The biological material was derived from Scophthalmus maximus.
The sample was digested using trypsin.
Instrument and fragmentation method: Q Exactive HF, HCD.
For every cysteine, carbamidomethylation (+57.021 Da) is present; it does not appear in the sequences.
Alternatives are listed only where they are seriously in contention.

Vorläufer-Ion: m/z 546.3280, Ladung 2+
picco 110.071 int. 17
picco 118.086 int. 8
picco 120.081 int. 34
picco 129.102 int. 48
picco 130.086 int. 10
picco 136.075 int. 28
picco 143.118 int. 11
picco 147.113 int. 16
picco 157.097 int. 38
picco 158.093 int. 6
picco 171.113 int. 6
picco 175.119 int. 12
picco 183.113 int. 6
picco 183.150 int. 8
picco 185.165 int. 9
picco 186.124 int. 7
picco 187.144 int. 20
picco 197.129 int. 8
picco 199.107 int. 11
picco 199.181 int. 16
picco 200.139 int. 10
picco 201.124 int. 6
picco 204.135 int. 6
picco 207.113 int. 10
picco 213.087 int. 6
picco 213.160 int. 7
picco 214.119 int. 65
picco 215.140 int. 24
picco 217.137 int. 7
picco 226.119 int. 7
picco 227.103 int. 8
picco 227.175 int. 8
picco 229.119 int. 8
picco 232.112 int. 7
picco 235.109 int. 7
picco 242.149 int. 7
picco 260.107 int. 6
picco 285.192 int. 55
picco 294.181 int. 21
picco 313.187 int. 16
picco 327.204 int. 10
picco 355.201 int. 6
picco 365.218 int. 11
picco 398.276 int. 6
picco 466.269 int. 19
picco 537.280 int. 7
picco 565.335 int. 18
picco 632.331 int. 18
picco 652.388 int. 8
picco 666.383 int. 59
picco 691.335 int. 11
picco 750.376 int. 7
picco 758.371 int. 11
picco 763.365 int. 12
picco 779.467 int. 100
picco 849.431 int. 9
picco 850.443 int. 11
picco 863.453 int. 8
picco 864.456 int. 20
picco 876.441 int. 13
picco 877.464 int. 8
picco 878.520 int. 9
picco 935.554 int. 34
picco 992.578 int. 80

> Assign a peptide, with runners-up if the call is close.
1) VGGVLTVTAFK - 99%

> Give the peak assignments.
147.113 = y1 | 294.181 = y2 | 365.218 = y3 | 466.269 = y4 | 565.335 = y5 | 666.383 = y6 | 779.467 = y7 | 935.554 = y9 | 992.578 = y10 | 157.097 = b2 | 214.119 = b3 | 313.187 = b4 | 130.086 = y1-NH3 | 129.102 = a2 | 186.124 = a3 | 285.192 = a4 | 183.113 = internal TV-H2O | 185.165 = internal VL-CO | 187.144 = internal LT-CO | 197.129 = internal LT-H2O | 201.124 = internal TV | 213.160 = internal VL | 215.140 = internal LT | 327.204 = internal GGVL | 120.081 = F immonium